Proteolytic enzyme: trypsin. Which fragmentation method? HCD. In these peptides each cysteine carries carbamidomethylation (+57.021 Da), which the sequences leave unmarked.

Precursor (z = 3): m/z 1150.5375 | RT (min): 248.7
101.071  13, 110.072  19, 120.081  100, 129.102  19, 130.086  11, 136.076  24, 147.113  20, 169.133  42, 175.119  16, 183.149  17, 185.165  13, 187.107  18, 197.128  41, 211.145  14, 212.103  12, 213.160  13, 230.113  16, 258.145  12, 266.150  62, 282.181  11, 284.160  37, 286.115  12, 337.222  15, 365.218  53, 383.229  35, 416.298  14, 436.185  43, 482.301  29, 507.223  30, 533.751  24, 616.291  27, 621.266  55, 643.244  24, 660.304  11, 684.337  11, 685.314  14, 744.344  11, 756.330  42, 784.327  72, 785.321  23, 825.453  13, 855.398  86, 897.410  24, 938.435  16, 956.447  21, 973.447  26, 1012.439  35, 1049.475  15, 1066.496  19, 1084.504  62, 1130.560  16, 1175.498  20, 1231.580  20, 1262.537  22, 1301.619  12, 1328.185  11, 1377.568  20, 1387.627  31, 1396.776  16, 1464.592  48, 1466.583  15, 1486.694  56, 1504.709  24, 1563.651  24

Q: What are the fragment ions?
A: 101.071: imm. Q, 110.072: imm. H, 120.081: imm. F, 129.102: y1-H2O, 130.086: y1-NH3, 136.076: imm. Y, 147.113: y1, 169.133: int. VP-CO, 185.165: int. IV-CO, 187.107: int. SV, 197.128: int. VP, 212.103: int. TQ-H2O, 213.160: int. IV, 230.113: int. TQ, 258.145: y2-H2O, 266.150: int. SVP-H2O, 284.160: int. SVP, 383.229: int. SVPV, 436.185: y3, 507.223: y4, 533.751: b9-H2O^2, 616.291: b10^2, 621.266: y5, 643.244: b5, 744.344: b13-NH3^2, 756.330: b6, 784.327: y6, 855.398: b7, 897.410: y7, 938.435: b8-H2O, 956.447: b8, 973.447: y17^2, 1012.439: y8, 1066.496: y19^2, 1084.504: b9, 1175.498: y9, 1231.580: b10, 1262.537: y10, 1377.568: y11, 1387.627: b12-H2O, 1464.592: y12, 1486.694: b13-H2O, 1504.709: b13, 1563.651: y13

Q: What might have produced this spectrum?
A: (carb)-DAFEHIVTQFSSVPVSVVSDSYDIYNACEK
Estimated probability: 99%